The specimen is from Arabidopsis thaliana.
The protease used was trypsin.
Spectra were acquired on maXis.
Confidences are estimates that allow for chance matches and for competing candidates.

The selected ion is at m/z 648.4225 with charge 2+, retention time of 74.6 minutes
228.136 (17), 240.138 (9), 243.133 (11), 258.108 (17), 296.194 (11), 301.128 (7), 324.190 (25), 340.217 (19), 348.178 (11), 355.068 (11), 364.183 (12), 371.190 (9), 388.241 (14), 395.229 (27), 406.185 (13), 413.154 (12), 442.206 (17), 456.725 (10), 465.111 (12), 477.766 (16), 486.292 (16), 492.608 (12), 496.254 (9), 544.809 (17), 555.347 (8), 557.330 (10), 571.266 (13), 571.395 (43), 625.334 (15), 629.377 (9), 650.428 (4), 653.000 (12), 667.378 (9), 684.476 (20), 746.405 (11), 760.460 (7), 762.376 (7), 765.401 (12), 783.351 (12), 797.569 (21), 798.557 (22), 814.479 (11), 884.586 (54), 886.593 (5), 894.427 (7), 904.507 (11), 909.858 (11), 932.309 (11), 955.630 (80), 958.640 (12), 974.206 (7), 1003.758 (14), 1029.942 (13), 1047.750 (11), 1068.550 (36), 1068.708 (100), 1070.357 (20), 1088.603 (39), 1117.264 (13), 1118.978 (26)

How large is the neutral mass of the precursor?
1294.830 Da. Working: subtract the proton mass 1.00728 from the m/z, then multiply by 2.

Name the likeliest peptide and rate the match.
VQIASLIGLLIR
Match probability: 99%

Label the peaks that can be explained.
228.136 b2
324.190 b3-NH3
395.229 b4-NH3
571.395 y5
684.476 y6
797.569 y7
884.586 y8
955.630 y9
1068.708 y10